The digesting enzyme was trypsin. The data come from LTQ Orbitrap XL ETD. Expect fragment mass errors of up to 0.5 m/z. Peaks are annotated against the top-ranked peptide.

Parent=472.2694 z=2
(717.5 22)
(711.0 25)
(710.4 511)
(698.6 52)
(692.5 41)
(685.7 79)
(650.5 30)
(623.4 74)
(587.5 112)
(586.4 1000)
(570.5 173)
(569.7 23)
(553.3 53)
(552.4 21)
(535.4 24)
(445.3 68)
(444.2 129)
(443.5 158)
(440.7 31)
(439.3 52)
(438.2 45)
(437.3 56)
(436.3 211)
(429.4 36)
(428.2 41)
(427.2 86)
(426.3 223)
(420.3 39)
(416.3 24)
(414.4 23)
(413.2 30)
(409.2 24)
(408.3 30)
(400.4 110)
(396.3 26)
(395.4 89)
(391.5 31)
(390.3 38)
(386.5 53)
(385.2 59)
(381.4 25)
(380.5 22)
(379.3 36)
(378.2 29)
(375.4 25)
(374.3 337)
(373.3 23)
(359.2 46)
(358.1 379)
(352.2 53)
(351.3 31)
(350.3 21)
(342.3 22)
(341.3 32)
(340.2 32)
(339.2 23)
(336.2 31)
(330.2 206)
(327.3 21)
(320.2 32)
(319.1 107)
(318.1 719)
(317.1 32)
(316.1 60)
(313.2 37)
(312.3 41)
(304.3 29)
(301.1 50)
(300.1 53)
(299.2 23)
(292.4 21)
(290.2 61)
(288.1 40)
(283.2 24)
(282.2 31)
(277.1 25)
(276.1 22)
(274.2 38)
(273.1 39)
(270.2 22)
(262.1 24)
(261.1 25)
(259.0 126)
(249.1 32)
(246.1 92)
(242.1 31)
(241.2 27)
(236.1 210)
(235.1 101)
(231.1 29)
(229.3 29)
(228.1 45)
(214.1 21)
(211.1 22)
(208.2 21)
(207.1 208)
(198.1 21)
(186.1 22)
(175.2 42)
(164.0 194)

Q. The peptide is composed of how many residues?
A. Number of residues: 9.

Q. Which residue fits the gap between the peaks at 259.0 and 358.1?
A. It works out to 99.1, which fits valine (V) (residue mass 99.1).

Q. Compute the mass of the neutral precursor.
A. 942.524 Da [(m/z − 1.00728) × 2].

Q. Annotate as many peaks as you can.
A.
175.2	y1
246.1	y2
374.3	y3
586.4	y5
400.4	y7 2+
259.0	b3
358.1	b4
570.5	b6
241.2	b3-H2O
242.1	b3-NH3
340.2	b4-H2O
330.2	a4
359.2	b4 isotope
375.4	y3 isotope
587.5	y5 isotope

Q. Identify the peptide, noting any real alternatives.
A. GSNVLVQAR, 0.99

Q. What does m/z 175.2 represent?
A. m/z 175.2 is identified as y1, representing the last residue (R), charge 1+.

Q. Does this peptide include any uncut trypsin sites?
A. None were missed.